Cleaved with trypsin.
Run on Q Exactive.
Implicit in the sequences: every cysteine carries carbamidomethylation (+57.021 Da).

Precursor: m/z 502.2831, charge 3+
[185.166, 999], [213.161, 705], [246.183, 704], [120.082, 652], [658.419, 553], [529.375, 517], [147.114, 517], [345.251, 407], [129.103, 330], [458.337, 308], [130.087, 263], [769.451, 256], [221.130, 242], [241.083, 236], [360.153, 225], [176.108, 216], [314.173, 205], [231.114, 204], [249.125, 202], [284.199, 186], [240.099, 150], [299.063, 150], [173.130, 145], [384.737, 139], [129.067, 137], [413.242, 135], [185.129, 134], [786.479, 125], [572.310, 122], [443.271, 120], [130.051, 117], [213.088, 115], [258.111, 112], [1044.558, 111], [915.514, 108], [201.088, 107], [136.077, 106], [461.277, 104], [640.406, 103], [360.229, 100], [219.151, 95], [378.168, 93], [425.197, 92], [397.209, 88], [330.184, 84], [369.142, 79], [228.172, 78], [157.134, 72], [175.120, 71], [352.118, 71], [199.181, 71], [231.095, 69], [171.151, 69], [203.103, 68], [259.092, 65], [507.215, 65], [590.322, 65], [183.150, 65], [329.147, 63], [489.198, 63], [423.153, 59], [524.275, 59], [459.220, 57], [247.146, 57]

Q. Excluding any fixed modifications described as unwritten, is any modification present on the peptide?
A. No, none.

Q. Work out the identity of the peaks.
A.
ion	m/z
imm F	120.082
y1-H2O	129.103
y1-NH3	130.087
y1	147.114
internal-AL-CO	157.134
y3 2+	173.130
internal-AL	185.129
a2	185.166
internal-EA	201.088
b2	213.161
internal-VF-CO	219.151
internal-FT-CO	221.130
y2-H2O	228.172
internal-FT-H2O	231.114
internal-EQ-H2O	240.099
internal-EE-H2O	241.083
y2	246.183
internal-VF	247.146
internal-FT	249.125
internal-EQ	258.111
internal-EE	259.092
internal-ALV	284.199
internal-EAL	314.173
internal-QEA	329.147
y3	345.251
b3	360.229
internal-FTE	378.168
y7-H2O 2+	384.737
internal-EALV	413.242
b4-H2O	443.271
y4	458.337
b4	461.277
internal-FTEE	507.215
y5	529.375
b5-H2O	572.310
b5	590.322
y6-H2O	640.406
y6	658.419
y7-NH3	769.451
y7	786.479
y8	915.514
y9	1044.558

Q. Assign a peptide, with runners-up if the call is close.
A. IVFTEEQEALVVK (prob. 0.99)

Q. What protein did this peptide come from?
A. Anaerobic nitrite reductase AHB1 (AHB1, O24520), residues 7 to 19.

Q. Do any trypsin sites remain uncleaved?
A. No.

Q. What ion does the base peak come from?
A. m/z 185.166, ion a2, the first 2 residues (IV), charge 1+, minus CO.